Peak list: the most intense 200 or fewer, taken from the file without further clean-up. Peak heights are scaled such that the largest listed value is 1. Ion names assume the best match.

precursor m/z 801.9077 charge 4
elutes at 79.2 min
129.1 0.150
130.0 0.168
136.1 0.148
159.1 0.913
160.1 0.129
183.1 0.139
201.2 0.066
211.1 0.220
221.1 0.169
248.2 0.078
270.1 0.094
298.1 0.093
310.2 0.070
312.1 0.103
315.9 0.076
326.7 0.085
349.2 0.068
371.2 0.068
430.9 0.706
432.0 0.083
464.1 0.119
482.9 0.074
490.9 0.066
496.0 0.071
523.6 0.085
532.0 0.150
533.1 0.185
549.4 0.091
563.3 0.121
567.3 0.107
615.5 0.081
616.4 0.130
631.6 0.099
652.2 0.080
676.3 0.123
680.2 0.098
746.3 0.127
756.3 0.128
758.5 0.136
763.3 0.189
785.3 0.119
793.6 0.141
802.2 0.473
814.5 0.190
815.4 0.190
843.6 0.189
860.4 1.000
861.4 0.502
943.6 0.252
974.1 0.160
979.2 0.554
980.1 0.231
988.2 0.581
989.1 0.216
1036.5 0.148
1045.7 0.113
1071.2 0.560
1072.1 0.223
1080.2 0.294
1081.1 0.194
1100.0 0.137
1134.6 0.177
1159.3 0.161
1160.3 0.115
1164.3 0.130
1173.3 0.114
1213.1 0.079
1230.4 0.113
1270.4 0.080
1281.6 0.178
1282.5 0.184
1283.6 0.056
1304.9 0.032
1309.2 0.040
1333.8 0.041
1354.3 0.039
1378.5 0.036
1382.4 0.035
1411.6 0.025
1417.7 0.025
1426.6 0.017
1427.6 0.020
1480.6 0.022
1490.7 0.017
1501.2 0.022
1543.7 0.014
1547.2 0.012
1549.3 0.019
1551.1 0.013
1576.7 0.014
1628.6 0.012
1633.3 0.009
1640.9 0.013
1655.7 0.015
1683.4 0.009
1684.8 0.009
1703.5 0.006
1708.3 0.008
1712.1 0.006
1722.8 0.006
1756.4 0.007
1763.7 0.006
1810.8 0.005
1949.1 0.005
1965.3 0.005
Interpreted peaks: 248.2: y2 +TK; 349.2: y3 +T; 464.1: y4 +D; 563.3: y5 +V; 676.3: y6 +L; 763.3: y7 +S; 860.4: y8 +P; 430.9: y8 2+; 567.3: y10 2+ +SW; 1576.7: y15; 533.1: b5; 315.9: b6 2+ +P; 482.9: b9 2+ +YGN; 1134.6: b11 +VA; 1281.6: b12 +F; 1378.5: b13 +P; 758.5: b14 2+ +H; 988.2: b19 2+; 1080.2: b21 2+ +PS; 1173.3: b22 2+ +W; 129.1: y1-H2O; 130.0: y1-NH3; 746.3: y7-NH3; 298.1: b3-NH3; 943.6: b18-H2O 2+; 979.2: b19-H2O 2+; 1036.5: b20 2+ or y19 2+; 1071.2: b21-H2O 2+ or y20 2+; 136.1: immonium Y; 159.1: immonium W; 861.4: y8 M+1
Candidate sequences:
  SARAFPYGNVAFPHLTSSAPSWPSLVDTTK [99%]
Theoretical neutral mass: 3203.6040 Da
Matched intensity: 56%
Bond coverage: 18 of 29
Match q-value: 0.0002
Protein: Pre-mRNA 3'-end-processing factor FIP1 (Fip1l1, Q9D824)
Observed mass: 3203.602 Da
Order not fixed by the main ion series: S1-F5, Y7-N9, V10-A11, T16-A19, T29-K30

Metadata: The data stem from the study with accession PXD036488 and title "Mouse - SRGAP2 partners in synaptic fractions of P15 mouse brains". Taxon: Mus musculus. Synaptic membranes were prepared by subcellular fractionation and solubilised in CHAPS, then co-immunoprecipitated with antibody cross-linked to protein G magnetic beads. Proteins were digested on the beads with trypsin/LysC and desalted on C18 StageTips. LC-MS/MS was run on an Orbitrap Fusion. Digestion of the proteins employed trypsin. Precursors were fragmented using HCD; instrument: Orbitrap Fusion. MS2 resolution: low (0.5 m/z tolerance).